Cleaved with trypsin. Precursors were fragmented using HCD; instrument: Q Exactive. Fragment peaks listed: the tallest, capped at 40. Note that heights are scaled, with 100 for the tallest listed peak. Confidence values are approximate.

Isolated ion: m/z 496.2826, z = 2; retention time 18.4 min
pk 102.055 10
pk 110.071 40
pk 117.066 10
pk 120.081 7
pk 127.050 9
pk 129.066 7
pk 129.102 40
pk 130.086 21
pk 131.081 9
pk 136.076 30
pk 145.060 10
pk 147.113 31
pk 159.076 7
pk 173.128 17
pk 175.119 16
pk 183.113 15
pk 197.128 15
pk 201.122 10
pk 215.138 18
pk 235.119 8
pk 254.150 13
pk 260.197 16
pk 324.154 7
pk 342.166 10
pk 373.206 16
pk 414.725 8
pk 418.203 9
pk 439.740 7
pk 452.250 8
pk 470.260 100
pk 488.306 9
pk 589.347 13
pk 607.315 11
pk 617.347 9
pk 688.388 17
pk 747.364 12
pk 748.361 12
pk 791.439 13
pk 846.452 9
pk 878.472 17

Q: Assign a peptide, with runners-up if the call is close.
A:
* LSALHPPEK - firm, 99%

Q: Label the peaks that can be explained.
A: 102.06 immonium E | 110.07 immonium H | 129.10 y1-H2O | 130.09 y1-NH3 | 131.08 SA-CO internal | 147.11 y1 | 159.08 SA internal | 173.13 a2 | 183.11 b2-H2O | 201.12 b2 | 235.12 HP internal | 254.15 b3-H2O | 324.15 PPE internal | 373.21 y3 | 439.74 y8++ | 452.25 y4-H2O | 470.26 y4 | 607.32 y5 | 791.44 y7 | 878.47 y8

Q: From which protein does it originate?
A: Signal recognition particle receptor subunit alpha (SRPRA, P08240), residues 472 to 480.

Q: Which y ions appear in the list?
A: y1, y3, y4, y5, y7 and y8.

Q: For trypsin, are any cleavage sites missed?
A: No, none.

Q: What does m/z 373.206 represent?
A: At m/z 373.206 the ion is y3, which denotes the last 3 residues (PEK), charge 1+.